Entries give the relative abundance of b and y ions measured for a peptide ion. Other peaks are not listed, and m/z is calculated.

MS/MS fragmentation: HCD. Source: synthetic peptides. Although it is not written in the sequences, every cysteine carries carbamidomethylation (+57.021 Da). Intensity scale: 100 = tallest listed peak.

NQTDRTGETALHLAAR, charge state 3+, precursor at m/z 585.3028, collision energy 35
picco 175.119: 26.17 y(1); picco 243.109: 16.02 b(2); picco 246.156: 6.68 y(2); picco 284.172: 77.44 y(5)(2+); picco 317.193: 46.07 y(3)
picco 340.714: 13.16 y(6)(2+); picco 344.156: 1.52 b(3); picco 376.232: 6.19 y(7)(2+); picco 426.756: 10.13 y(8)(2+); picco 430.277: 98.88 y(4)
picco 451.702: 3.40 b(8)(2+); picco 459.183: 0.51 b(4); picco 502.226: 6.68 b(9)(2+); picco 537.744: 3.19 b(10)(2+); picco 567.336: 100.00 y(5)
picco 570.312: 1.92 y(11)(2+); picco 615.284: 2.34 b(5); picco 648.363: 13.22 y(12)(2+); picco 662.816: 4.45 b(12)(2+); picco 680.420: 27.39 y(6)
picco 705.876: 9.61 y(13)(2+); picco 716.332: 1.06 b(6); picco 719.358: 1.46 b(13)(2+); picco 751.457: 12.12 y(7); picco 754.876: 1.11 b(14)(2+)
picco 756.400: 57.03 y(14)(2+); picco 773.354: 1.69 b(7); picco 790.395: 0.63 b(15)(2+); picco 820.429: 7.15 y(15)(2+); picco 852.505: 6.02 y(8)
picco 902.396: 11.06 b(8); picco 981.548: 0.83 y(9); picco 1003.444: 4.78 b(9); picco 1038.569: 2.06 y(10); picco 1074.481: 18.04 b(10)
picco 1139.617: 1.83 y(11); picco 1187.565: 19.91 b(11)

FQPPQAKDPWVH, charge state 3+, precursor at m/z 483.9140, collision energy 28
picco 156.077: 59.18 y(1); picco 255.145: 12.94 y(2); picco 269.642: 1.16 y(4)(2+); picco 276.134: 28.91 b(2); picco 426.722: 0.50 y(7)(2+)
picco 441.224: 1.35 y(3); picco 490.751: 1.88 y(8)(2+); picco 538.277: 27.47 y(4); picco 539.277: 30.40 y(9)(2+); picco 587.804: 100.00 y(10)(2+)
picco 653.304: 2.07 y(5); picco 781.399: 1.79 y(6); picco 852.436: 2.62 y(7); picco 980.495: 1.10 y(8); picco 1077.548: 2.64 y(9)

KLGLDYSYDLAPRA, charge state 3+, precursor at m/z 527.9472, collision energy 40
picco 172.108: 3.47 y(3)(2+); picco 207.627: 1.65 y(4)(2+); picco 242.186: 2.60 b(2); picco 246.156: 3.44 y(2); picco 299.208: 1.46 b(3)
picco 343.209: 80.91 y(3); picco 389.211: 0.79 b(7)(2+); picco 412.292: 6.23 b(4); picco 414.246: 76.37 y(4); picco 527.319: 100.00 b(5)
picco 527.330: 100.00 y(5); picco 642.357: 54.74 y(6); picco 690.382: 11.69 b(6); picco 777.414: 12.79 b(7); picco 805.420: 9.86 y(7)
picco 892.452: 3.29 y(8); picco 940.477: 1.04 b(8); picco 1055.504: 11.55 b(9); picco 1055.516: 11.55 y(9)